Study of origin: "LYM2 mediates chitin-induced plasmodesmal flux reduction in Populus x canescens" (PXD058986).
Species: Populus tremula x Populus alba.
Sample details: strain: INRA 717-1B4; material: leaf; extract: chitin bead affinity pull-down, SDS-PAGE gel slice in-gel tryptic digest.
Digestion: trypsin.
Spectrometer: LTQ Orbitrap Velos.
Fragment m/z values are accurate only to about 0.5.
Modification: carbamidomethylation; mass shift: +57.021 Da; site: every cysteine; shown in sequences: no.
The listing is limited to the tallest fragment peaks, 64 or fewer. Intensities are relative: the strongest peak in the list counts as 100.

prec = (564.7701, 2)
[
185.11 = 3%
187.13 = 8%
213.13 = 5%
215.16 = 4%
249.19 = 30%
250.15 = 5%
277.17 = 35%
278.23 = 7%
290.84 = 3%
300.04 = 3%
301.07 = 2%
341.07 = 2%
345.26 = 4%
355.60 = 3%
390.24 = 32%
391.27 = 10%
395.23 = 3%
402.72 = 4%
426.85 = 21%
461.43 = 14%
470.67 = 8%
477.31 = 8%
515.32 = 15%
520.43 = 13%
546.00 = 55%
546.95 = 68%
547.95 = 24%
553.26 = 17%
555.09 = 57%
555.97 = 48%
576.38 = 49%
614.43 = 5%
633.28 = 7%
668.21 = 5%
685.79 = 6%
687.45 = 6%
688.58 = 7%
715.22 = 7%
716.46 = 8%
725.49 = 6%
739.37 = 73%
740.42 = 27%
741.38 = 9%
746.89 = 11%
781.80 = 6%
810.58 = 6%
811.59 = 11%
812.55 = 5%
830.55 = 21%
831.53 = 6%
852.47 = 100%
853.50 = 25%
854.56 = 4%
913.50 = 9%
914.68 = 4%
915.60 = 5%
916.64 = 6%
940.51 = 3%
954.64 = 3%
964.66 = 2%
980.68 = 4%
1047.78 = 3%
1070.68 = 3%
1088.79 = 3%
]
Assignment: YLLYN(deam)GGGDR - 99%
Molecular formula: C50H73N13O17
Calculated monoisotopic mass: 1127.5247 Da
Precursor error: +0.8 ppm
Share of listed intensity explained: 46%
Order not fixed by the main ion series: Y1-L2, G7-D9
Fragment matches: 852.47 y8 | 739.37 y7 | 576.38 y6 | 277.17 b2 | 390.24 b3 | 249.19 a2 | 740.42 y7 13C | 853.50 y8 13C | 426.85 y8++ | 553.26 b4 | 461.43 y5 | 391.27 b3 13C | 725.49 b6 | 668.21 b5 | 954.64 b9